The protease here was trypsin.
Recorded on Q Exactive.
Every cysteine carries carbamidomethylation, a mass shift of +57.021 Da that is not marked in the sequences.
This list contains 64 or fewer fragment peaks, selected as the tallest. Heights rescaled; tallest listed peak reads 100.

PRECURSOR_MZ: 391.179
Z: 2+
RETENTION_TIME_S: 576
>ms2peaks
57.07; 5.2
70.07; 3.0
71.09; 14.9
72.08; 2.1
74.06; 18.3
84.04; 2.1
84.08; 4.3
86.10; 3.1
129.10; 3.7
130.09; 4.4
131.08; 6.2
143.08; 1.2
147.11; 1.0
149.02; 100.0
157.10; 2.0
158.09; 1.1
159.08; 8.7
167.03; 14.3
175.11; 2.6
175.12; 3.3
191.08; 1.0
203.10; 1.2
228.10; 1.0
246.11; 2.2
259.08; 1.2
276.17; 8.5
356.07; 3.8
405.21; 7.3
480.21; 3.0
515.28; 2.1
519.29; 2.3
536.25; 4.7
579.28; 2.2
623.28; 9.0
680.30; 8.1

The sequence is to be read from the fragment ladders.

With m/z 391.179 and charge 2+, the precursor has a neutral mass of 780.343 Da.

From a start of water plus a proton (19.018), the y ions read from the C-terminal end:
y1 175.12: +156.10 = R
y2 276.17: +101.05 = T
y3 405.21: +129.04 = E
y4 536.25: +131.04 = M
y5 623.28: +87.03 = S
y6 680.30: +57.02 = G
What is left from the last y ion to MH+: 101.05 = T

Start at 1.007 (a proton) and follow the b series from the N-terminus:
b2 159.08: +158.07 = maybe A + S, or G + T; order not shown
b3 246.11: +87.03 = S

We match the spectrum to TGSMETR, calculated mass 780.344 Da.

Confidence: 99%
Annotation: 74.06 is a1 | 623.28 is y5 | 159.08 is b2 | 276.17 is y2 | 680.30 is y6 | 405.21 is y3 | 131.08 is a2 | 536.25 is y4 | 175.12 is y1 | 246.11 is b3 | 84.04 is immonium E-H2O | 158.09 is y1-NH3 | 228.10 is b3-H2O